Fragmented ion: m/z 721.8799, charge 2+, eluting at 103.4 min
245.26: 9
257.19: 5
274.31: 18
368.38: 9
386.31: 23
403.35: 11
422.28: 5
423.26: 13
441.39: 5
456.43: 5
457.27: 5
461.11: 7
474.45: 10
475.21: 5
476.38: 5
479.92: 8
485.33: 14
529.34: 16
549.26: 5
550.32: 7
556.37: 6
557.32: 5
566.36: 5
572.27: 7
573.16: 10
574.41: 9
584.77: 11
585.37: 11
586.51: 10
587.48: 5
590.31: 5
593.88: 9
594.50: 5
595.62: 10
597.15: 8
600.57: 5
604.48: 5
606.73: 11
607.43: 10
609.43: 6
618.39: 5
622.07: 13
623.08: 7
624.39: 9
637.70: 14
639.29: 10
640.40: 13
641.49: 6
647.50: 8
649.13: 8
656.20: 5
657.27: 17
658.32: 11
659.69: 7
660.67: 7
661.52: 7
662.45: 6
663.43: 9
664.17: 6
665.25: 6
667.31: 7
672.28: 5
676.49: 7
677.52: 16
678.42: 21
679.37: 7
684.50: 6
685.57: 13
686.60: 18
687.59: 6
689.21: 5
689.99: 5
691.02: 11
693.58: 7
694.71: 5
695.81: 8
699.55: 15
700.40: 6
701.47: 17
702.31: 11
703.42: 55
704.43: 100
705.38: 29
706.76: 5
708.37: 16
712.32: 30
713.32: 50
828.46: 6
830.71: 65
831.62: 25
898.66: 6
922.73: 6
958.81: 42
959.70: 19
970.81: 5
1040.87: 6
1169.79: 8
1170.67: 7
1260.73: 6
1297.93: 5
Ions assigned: 274.31 [y2 +VR] | 403.35 [y3 +E] | 474.45 [y4 +A] | 701.47 [y6 +QV] | 830.71 [y7 +E] | 958.81 [y8 +K] | 479.92 [y8^2] | 529.34 [y9^2 +V] | 593.88 [y10^2 +E] | 257.19 [b2 +(fo)-LD] | 386.31 [b3 +E] | 485.33 [b4 +V] | 456.43 [y4-18] | 556.37 [y5-17] | 684.50 [y6-17] | 713.32 [parent-18^2] | 831.62 [y7 isotope] | 959.70 [y8 isotope]
Proposed peptide: (fo)-LDEVKEQVAEVR - likely
Neutral mass: 1441.745 Da

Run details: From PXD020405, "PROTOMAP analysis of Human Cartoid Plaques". The sample analysed here came from Homo sapiens. 100 µg protein extract separated on 10% SDS-PAGE; each lane cut into 22 bands, in-gel trypsin digestion; label-free LC-MS/MS on LTQ or LTQ Orbitrap Velos. Conditions of this sample: material: carotid atherosclerotic plaque tissue; clinical group: carotid atherosclerosis; method: SDS-PAGE in-gel tryptic digest, label-free LC-MS/MS; fraction: gel band 15. Proteolytic enzyme: trypsin. For these spectra the fragmentation method was CID. Fragment tolerance: 0.5 m/z.